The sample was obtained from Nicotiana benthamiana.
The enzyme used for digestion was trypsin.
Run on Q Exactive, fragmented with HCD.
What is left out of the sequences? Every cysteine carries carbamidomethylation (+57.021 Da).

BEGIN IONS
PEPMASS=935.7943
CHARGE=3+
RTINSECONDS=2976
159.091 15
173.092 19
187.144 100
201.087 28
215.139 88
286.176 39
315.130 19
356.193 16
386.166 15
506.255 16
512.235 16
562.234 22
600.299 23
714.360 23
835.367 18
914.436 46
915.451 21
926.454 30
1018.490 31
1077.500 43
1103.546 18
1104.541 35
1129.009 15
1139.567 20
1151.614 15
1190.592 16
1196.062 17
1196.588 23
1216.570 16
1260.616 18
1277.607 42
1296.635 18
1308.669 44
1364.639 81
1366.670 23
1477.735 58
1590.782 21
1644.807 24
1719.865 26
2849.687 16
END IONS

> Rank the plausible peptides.
TLAENAGLNAMEIISSLYAEHASGNTK
How sure: confident, 99%
Other contenders: none found

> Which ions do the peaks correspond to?
506.26: y5
714.36: y7
914.44: y9
1077.50: y10
1190.59: y11
1277.61: y12
1364.64: y13
1477.74: y14
1590.78: y15
1719.87: y16
1018.49: y19^2
1103.55: y21^2
1196.06: y23^2
1260.62: y24^2
215.14: b2
286.18: b3
600.30: b6
173.09: y3-NH3^2
512.24: b5-NH3
187.14: a2
201.09: int(AE)
315.13: int(AEN)
356.19: int(NAGL)
386.17: int(AENA)

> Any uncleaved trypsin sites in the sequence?
Missed sites: 0.